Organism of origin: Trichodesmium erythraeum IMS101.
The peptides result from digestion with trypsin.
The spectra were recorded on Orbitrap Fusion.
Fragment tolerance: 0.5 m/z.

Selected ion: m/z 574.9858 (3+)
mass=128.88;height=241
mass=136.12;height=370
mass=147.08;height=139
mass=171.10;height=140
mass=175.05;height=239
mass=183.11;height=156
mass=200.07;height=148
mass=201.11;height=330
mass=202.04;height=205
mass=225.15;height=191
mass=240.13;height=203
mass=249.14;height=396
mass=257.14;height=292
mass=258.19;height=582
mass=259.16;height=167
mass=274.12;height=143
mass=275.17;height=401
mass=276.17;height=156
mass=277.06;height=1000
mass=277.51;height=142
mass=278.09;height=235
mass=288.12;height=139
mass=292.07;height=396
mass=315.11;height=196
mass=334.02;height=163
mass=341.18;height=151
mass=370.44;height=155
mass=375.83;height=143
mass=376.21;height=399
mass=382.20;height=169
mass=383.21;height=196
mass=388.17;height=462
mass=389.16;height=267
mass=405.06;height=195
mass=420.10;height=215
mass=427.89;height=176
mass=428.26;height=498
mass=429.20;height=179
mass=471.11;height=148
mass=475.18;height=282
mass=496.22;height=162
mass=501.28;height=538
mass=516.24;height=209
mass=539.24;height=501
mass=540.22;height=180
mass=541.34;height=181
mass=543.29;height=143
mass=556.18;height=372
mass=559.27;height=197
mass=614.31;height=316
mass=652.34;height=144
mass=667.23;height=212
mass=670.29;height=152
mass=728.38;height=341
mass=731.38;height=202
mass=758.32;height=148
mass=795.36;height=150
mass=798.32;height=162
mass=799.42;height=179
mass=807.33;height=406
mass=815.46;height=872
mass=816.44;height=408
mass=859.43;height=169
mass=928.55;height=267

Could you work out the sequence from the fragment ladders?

The precursor ion (m/z 574.9858, charge 3+) has a neutral mass of 1721.936 Da.

y-ion series, C-terminus onward, starting at 19.018 (water plus a proton):
y1 147.08: +128.06 = K/Q
y2 275.17: +128.09 = K/Q
y3 388.17: +113.00 = L/I
y4 501.28: +113.11 = L/I
y5 614.31: +113.03 = L/I
y6 728.38: +114.07 = N
y7 815.46: +87.08 = S
y8 928.55: +113.09 = L/I
Taking the last y ion from MH+ leaves 794.39 = a gap of unknown composition

b series, read from the N-terminus, starting from a proton (1.007):
b2 277.06: +276.05 = tentatively E + F, or E + M(+15.99), or L/I + Y, order unknown
b3 376.21: +99.15 = V
b4 539.24: +163.03 = Y
b5 667.23: +127.99 = K/Q
b6 795.36: +128.13 = K/Q

Together the steps give <gap 276.05>VY(K/Q)(K/Q)LSNLLL(K/Q)(K/Q), with each open stretch written as its mass. Each L may be isoleucine.

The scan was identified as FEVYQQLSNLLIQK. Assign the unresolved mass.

- FE: calculated 276.111, observed 276.05
Total: 1721.935 Da calculated, 1721.936 Da from the precursor.

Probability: 0.99
Ion assignments: 147.08 is y1 | 275.17 is y2 | 388.17 is y3 | 501.28 is y4 | 614.31 is y5 | 728.38 is y6 | 815.46 is y7 | 928.55 is y8 | 277.06 is b2 | 376.21 is b3 | 539.24 is b4 | 667.23 is b5 | 795.36 is b6 | 257.14 is y2-H2O | 249.14 is a2 | 136.12 is immonium Y | 540.22 is b4 13C | 816.44 is y7 13C